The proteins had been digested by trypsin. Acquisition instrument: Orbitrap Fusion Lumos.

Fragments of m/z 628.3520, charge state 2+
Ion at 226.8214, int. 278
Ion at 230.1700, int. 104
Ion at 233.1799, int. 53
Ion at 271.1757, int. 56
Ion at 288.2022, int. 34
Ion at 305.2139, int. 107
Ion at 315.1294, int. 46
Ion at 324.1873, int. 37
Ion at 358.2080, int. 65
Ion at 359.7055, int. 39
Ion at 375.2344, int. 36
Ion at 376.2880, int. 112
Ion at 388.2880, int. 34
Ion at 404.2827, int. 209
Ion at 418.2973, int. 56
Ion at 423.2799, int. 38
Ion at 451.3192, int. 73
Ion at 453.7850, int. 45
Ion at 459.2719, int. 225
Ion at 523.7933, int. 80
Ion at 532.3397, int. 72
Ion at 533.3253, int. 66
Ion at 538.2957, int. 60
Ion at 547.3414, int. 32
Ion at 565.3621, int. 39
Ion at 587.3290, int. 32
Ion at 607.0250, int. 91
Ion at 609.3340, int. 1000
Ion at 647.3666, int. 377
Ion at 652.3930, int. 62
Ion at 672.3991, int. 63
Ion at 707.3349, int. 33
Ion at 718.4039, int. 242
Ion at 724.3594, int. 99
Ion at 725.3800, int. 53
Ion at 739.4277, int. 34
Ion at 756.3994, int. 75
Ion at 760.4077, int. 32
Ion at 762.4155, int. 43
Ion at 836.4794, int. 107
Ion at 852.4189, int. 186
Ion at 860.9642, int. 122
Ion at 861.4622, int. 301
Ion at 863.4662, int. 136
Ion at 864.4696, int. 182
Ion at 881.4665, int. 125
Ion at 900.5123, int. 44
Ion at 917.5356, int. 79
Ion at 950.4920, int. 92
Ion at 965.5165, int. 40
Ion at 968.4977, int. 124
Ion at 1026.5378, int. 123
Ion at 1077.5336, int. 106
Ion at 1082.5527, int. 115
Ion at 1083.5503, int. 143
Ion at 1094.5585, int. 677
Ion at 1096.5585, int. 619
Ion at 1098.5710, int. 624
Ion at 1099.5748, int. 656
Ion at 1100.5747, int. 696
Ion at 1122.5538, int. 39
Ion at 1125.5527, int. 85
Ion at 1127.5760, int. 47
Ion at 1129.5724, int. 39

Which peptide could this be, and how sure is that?
(+304.21)-VQDAYSLR (0.99)

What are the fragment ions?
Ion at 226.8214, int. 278 [?]
Ion at 230.1700, int. 104 [?]
Ion at 233.1799, int. 53 [?]
Ion at 271.1757, int. 56 [y2-NH3+]
Ion at 288.2022, int. 34 [y2+]
Ion at 305.2139, int. 107 [cleaved tag]
Ion at 315.1294, int. 46 [internal QDA]
Ion at 324.1873, int. 37 [?]
Ion at 358.2080, int. 65 [y3-NH3+]
Ion at 359.7055, int. 39 [?]
Ion at 375.2344, int. 36 [y3+]
Ion at 376.2880, int. 112 [a1+]
Ion at 388.2880, int. 34 [?]
Ion at 404.2827, int. 209 [b1+]
Ion at 418.2973, int. 56 [?]
Ion at 423.2799, int. 38 [?]
Ion at 451.3192, int. 73 [?]
Ion at 453.7850, int. 45 [?]
Ion at 459.2719, int. 225 [?]
Ion at 523.7933, int. 80 [?]
Ion at 532.3397, int. 72 [b2+]
Ion at 533.3253, int. 66 [?]
Ion at 538.2957, int. 60 [y4+]
Ion at 547.3414, int. 32 [?]
Ion at 565.3621, int. 39 [?]
Ion at 587.3290, int. 32 [?]
Ion at 607.0250, int. 91 [?]
Ion at 609.3340, int. 1000 [y5+]
Ion at 647.3666, int. 377 [b3+]
Ion at 652.3930, int. 62 [?]
Ion at 672.3991, int. 63 [?]
Ion at 707.3349, int. 33 [y6-NH3+]
Ion at 718.4039, int. 242 [b4+]
Ion at 724.3594, int. 99 [y6+]
Ion at 725.3800, int. 53 [?]
Ion at 739.4277, int. 34 [?]
Ion at 756.3994, int. 75 [?]
Ion at 760.4077, int. 32 [?]
Ion at 762.4155, int. 43 [?]
Ion at 836.4794, int. 107 [?]
Ion at 852.4189, int. 186 [y7+]
Ion at 860.9642, int. 122 [?]
Ion at 861.4622, int. 301 [?]
Ion at 863.4662, int. 136 [?]
Ion at 864.4696, int. 182 [?]
Ion at 881.4665, int. 125 [b5+]
Ion at 900.5123, int. 44 [?]
Ion at 917.5356, int. 79 [?]
Ion at 950.4920, int. 92 [b6-H2O+]
Ion at 965.5165, int. 40 [?]
Ion at 968.4977, int. 124 [b6+]
Ion at 1026.5378, int. 123 [?]
Ion at 1077.5336, int. 106 [?]
Ion at 1082.5527, int. 115 [?]
Ion at 1083.5503, int. 143 [?]
Ion at 1094.5585, int. 677 [?]
Ion at 1096.5585, int. 619 [?]
Ion at 1098.5710, int. 624 [?]
Ion at 1099.5748, int. 656 [?]
Ion at 1100.5747, int. 696 [?]
Ion at 1122.5538, int. 39 [?]
Ion at 1125.5527, int. 85 [?]
Ion at 1127.5760, int. 47 [?]
Ion at 1129.5724, int. 39 [?]

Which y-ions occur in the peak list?
y2, y3, y4, y5, y6 and y7.

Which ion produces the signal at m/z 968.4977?
The peak at m/z 968.4977 is b6+: the first 6 residues (VQDAYS), charge 1+.

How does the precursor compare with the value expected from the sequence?
Compared with the calculated m/z (628.3519), the error amounts to +0.1 ppm.

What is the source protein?
Histidine ammonia-lyase (hutH, Q6MJM1), residues 277 to 284.